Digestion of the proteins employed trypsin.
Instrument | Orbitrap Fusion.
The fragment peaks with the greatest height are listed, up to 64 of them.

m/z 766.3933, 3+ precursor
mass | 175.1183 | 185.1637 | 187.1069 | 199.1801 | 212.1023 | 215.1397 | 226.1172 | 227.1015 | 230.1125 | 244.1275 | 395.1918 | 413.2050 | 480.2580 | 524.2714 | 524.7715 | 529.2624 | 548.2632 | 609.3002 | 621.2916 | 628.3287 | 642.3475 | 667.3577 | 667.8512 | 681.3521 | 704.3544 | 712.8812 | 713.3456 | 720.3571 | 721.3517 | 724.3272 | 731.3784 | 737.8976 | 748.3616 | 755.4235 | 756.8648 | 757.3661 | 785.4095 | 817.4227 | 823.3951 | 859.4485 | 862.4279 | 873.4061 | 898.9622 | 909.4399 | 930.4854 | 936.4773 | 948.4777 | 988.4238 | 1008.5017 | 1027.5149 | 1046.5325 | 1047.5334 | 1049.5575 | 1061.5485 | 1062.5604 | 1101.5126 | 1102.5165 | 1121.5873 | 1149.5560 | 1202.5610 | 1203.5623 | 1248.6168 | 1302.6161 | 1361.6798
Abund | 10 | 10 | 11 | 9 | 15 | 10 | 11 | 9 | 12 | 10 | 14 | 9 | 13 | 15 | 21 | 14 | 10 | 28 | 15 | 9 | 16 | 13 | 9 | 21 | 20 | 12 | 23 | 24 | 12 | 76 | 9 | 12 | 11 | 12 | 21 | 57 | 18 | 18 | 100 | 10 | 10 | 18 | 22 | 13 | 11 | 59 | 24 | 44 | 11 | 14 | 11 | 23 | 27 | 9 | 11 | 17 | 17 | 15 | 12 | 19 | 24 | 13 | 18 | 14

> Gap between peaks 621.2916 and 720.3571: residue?
The step is 99.0655; valine (V) has residue mass 99.0684 and matches it.

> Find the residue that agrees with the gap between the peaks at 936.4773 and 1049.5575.
The two peaks differ by 113.0802; this matches leucine or isoleucine (L/I), residue mass 113.0841.

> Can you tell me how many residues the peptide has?
A total of 20 residues.

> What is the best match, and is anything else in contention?
DKDYVVKDGEVLIVDEFTGR (near certain)

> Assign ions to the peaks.
823.3951 y7, 724.3272 y6, 936.4773 y8, 609.3002 y5, 1049.5575 y9, 720.3571 b6, 681.3521 b12^2, 621.2916 b5, 1027.5149 y18^2, 1361.6798 b12, 1248.6168 b11, 480.2580 y4, 1149.5560 b10, 737.8976 b13^2, 226.1172 b2-18, 244.1275 b2, 175.1183 y1, 667.8512 y12^2, 227.1015 b2-17

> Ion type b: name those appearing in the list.
b2, b5, b6, b10, b11, b12 and b13.

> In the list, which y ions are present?
y1, y4, y5, y6, y7, y8, y9, y12 and y18.

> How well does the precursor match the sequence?
With a calculated m/z of 766.3935, the error comes to -0.3 ppm.

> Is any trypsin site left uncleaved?
The chain stayed uncut after K2 and K7, which makes 2.